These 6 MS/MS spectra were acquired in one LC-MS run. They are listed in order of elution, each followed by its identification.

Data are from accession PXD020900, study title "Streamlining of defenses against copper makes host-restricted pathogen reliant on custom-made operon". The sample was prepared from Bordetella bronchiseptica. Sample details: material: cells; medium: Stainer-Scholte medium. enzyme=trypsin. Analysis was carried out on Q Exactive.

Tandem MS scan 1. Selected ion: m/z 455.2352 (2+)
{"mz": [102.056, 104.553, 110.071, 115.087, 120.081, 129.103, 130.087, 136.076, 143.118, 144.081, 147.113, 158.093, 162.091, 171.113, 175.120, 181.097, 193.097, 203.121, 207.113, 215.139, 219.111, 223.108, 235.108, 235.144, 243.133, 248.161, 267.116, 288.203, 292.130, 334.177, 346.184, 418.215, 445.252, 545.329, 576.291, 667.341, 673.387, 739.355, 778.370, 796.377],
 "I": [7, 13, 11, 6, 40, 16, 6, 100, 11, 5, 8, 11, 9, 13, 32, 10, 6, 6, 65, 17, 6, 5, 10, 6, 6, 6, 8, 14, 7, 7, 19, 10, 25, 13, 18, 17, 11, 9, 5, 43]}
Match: IGYMVGNR (firm)
Chemical formula: C39H64N12O11S; Taxon: Bordetella bronchiseptica; Order taken from the database: G6-N7
Fragment ions: y1 at 175.120; y3 at 346.184; y4 at 445.252; y5 at 576.291; y6 at 739.355; y7 at 796.377; b2 at 171.113; b3 at 334.177; y1-NH3 at 158.093; a2 at 143.118; Imm-Y at 136.076

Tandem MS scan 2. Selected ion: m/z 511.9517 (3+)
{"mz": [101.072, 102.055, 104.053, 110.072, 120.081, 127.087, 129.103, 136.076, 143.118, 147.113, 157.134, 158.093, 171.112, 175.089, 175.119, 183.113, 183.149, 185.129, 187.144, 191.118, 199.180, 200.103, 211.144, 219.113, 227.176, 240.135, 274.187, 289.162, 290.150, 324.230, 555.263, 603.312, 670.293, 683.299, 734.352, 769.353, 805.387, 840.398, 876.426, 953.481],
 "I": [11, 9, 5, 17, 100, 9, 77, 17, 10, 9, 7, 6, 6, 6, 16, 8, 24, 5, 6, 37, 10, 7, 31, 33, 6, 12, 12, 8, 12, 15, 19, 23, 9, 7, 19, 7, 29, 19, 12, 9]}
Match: KEPLLIAVDHEGGR (firm)
Chemical formula: C67H112N20O21; Taxon: Bordetella bronchiseptica; Order taken from the database: K1-L5, H10-E11
Fragment ions: y1 at 175.119; y3 at 289.162; y5 at 555.263; y6 at 670.293; y7 at 769.353; y8 at 840.398; y9 at 953.481; y1-NH3 at 158.093; b2-H2O at 240.135; Imm-E at 102.055; Imm-H at 110.072
Likely co-fragmented peptide: FAAMAEEVR/2 at m/z 512.25, with b2 at 219.113; y2 at 274.187; b3 at 290.150; y5 at 603.312; y6 at 734.352; y7 at 805.387; y8 at 876.426

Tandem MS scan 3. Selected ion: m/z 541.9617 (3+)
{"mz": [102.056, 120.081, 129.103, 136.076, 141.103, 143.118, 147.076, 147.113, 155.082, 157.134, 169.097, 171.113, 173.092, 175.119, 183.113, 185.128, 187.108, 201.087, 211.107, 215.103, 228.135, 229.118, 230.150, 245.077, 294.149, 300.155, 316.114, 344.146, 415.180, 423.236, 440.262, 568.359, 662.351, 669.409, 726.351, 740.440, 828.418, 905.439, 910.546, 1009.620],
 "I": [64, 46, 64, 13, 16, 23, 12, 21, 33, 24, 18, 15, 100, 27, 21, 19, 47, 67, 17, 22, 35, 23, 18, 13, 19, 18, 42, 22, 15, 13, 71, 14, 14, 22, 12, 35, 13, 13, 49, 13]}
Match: AEDVEAVGLATKPPAR (firm)
Chemical formula: C70H118N20O24; Taxon: Bordetella bronchiseptica; Order taken from the database: A1-E2, E5-A6, G8-L9, P13-A15
Fragment ions: y1 at 175.119; y4 at 440.262; y5 at 568.359; y6 at 669.409; y7 at 740.440; y9 at 910.546; y10 at 1009.620; b2 at 201.087; b3 at 316.114; b4 at 415.180; y4-NH3 at 423.236; a2 at 173.092; int. PA-CO at 141.103; int. AV-CO at 143.118; int. LA-CO at 157.134; int. PA at 169.097; int. AV at 171.113; int. LA at 185.128; int. DV-CO at 187.108; int. VE-H2O at 211.107; int. DV at 215.103; int. AVG at 228.135; int. VE at 229.118; int. TK at 230.150; int. ED at 245.077; int. VEA at 300.155; int. EDV at 344.146; Imm-E at 102.056

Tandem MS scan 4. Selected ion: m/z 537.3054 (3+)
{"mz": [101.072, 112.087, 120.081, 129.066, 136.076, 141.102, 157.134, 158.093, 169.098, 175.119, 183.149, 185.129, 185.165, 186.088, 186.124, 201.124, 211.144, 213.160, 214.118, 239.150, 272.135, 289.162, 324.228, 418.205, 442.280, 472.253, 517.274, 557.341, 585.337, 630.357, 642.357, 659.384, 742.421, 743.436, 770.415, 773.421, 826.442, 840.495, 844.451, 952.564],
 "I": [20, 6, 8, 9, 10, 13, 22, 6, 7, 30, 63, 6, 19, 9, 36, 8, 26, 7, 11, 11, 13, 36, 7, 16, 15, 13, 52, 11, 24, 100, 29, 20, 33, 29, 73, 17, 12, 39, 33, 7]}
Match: VRESLGQPIIVENR (firm)
Chemical formula: C69H120N22O22; Taxon: Bordetella bronchiseptica; Order taken from the database: V1-S4
Fragment ions: y1 at 175.119; y2 at 289.162; y3 at 418.205; y4 at 517.274; y5 at 630.357; y6 at 743.436; y7 at 840.495; b4 at 472.253; b5 at 585.337; b6 at 642.357; b7 at 770.415; y1-NH3 at 158.093; y2-NH3 at 272.135; b2-NH3 at 239.150; b2-NH3 2+ at 120.081; a5 at 557.341; a7 at 742.421; int. PI-CO at 183.149; int. IV-CO at 185.165; int. GQ at 186.088; int. SL at 201.124; int. PI at 211.144; int. IV at 213.160; int. PII at 324.228; Imm-Q at 101.072; Imm-R-NH3 at 112.087

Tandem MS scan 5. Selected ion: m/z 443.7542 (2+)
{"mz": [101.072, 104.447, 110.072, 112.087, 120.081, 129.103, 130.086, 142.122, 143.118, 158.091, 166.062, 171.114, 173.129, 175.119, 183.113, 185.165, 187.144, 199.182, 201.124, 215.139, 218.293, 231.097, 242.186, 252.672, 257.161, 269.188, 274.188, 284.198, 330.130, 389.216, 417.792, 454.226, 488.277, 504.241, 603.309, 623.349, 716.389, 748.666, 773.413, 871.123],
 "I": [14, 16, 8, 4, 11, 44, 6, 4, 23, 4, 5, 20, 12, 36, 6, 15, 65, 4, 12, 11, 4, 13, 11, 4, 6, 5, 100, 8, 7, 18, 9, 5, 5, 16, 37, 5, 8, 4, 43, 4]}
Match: LGLVDDVR (firm)
Chemical formula: C38H67N11O13; Taxon: Bordetella bronchiseptica; Order taken from the database: none
Fragment ions: y1 at 175.119; y2 at 274.188; y3 at 389.216; y4 at 504.241; y5 at 603.309; y6 at 716.389; y7 at 773.413; b2 at 171.114; b3 at 284.198; y1-NH3 at 158.091; y2-NH3 at 257.161; a2 at 143.118; int. VDD at 330.130; Imm-R-NH3 at 112.087

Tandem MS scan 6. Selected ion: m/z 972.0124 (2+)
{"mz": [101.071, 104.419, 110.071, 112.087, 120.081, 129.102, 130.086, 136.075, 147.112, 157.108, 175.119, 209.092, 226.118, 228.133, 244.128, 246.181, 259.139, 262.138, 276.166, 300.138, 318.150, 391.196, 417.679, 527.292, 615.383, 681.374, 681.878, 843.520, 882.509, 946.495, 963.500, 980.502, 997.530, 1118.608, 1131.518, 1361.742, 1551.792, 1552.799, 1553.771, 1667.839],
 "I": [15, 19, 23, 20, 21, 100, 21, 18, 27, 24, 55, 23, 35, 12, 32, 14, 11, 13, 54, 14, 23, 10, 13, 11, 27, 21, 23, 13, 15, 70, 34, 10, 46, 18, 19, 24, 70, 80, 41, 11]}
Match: RQIELIEDGGTVVQETR (good)
Chemical formula: C81H139N25O30; Taxon: Bordetella bronchiseptica; Order taken from the database: R1-E4, L5-E7, G9-E15
Fragment ions: y1 at 175.119; y2 at 276.166; y9 at 946.495; b4 at 527.292; b7 at 882.509; b8 at 997.530; b15 at 1667.839; y1-H2O at 157.108; y2-NH3 at 259.139; b8-NH3 at 980.502; precursor-NH3 2+ at 963.500; Imm-Q at 101.071; Imm-R-NH3 at 112.087